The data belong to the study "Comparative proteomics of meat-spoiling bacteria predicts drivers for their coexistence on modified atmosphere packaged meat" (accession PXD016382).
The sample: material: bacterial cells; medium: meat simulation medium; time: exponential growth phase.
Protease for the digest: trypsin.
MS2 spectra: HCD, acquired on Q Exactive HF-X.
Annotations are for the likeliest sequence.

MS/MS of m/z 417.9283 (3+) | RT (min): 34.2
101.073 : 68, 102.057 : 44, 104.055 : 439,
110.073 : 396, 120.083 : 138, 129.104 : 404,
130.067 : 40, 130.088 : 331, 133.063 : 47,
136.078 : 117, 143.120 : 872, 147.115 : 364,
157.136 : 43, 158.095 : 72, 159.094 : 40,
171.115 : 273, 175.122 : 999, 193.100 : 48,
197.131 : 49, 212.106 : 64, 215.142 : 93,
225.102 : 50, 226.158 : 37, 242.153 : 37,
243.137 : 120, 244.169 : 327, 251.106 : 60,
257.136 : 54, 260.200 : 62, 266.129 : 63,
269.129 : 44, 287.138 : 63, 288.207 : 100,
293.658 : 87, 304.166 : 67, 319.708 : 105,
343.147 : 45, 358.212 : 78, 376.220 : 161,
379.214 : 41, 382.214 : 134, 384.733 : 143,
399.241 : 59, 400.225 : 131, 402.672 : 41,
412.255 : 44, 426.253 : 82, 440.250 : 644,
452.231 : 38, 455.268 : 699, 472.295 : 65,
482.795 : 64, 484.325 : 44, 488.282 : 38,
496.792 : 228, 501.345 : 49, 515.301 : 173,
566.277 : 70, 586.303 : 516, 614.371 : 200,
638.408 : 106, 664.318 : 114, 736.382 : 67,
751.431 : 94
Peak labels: imm(Q) 101.073; imm(H) 110.073; y1-H2O 129.104; y1-NH3 130.088; y1 147.115; y2 260.200; y5 2+ 319.708; b7 2+ 376.220; int. HQL 379.214; parent-NH3 3+ 412.255; b8 2+ 440.250; int. SVHQ 452.231; y4-NH3 484.325; b9-NH3 2+ 488.282; b9 2+ 496.792; y4 501.345; b5 515.301; b6 614.371; y5 638.408; b7 751.431
Candidates:
#1 RLASSVHQLLK [99%]
Mods: none | Molecular formula: C55H98N18O15 | Error: +13.7 ppm | Share of listed intensity explained: 35% | Backbone bonds with an ion: 6 of 10 | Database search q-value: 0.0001